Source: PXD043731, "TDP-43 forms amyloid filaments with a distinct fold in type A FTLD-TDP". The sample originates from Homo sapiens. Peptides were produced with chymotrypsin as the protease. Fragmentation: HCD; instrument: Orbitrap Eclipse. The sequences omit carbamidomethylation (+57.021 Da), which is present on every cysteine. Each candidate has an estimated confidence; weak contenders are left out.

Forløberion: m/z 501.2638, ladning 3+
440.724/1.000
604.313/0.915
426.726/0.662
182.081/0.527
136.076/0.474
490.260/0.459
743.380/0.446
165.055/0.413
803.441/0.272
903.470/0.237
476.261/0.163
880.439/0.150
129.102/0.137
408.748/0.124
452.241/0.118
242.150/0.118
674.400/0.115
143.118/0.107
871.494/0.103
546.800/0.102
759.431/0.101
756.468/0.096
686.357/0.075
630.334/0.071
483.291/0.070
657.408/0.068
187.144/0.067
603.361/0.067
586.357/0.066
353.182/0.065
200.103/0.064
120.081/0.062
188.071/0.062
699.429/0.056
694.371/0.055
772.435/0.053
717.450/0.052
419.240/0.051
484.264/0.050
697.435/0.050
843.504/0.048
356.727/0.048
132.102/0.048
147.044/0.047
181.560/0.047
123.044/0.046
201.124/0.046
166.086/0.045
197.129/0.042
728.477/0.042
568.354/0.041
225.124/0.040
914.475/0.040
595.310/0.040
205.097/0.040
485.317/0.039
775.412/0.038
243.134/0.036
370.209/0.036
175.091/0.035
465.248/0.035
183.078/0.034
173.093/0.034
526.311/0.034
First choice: ANRAATTGHVIDIY [high, 99%]
Mods: none
Formula: C65H104N20O21
Monoisotopic mass: 1500.7685 Da
Precursor error: +0.7 ppm
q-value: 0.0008
Protein: Protein transport protein Sec23A (SEC23A, Q15436)
Measured neutral mass: 1500.770 Da
Residues whose order the peaks leave open: A1-A5
Marked peaks:
- y1, 182.08
- b5, 484.26
- b7, 686.36
- b8, 743.38
- b9, 880.44
- b9++, 440.72
- b10++, 490.26
- b11++, 546.80
- b12++, 604.31
- b12-H2O++, 595.31
- int AT, 173.09
- int HVID, 465.25
- imm(Y), 136.08